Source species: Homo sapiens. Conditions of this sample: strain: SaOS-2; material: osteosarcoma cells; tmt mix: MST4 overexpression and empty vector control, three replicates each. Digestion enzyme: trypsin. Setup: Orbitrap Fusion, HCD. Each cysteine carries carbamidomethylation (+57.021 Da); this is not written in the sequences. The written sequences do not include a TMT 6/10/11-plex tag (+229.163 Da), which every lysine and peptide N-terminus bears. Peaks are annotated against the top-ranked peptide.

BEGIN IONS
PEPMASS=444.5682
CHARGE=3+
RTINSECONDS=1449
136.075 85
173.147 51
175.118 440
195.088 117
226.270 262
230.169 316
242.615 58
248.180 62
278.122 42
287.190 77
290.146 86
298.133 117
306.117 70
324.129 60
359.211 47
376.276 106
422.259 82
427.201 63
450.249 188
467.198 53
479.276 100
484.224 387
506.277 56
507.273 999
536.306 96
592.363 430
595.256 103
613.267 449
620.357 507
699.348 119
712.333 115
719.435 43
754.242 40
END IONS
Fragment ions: y1 (175.118), y2 (290.146), y3 (427.201), y4 (484.224), y4^2 (242.615), y5 (613.267), y6 (712.333), b1 (287.190), b2 (450.249), b3 (507.273), b4 (620.357), y4-NH3 (467.198), y5-H2O (595.256), y5-H2O^2 (298.133), a2 (422.259), a3 (479.276), a4 (592.363), internal GH (195.088), internal EGH-H2O (306.117), internal EGH (324.129), Imm-Y (136.075), tag ion (230.169)
Peptide call: GYGLVEGHDR 99%
Mods: only the fixed ones; Formula: C55[13C]4H91N16[15N]O18; Calculated monoisotopic mass: 1330.6833 Da; Precursor error: -0.4 ppm; Explained intensity: 84%; Bond coverage: 9 of 9; Observed mass: 1330.683 Da; Order taken from the database: none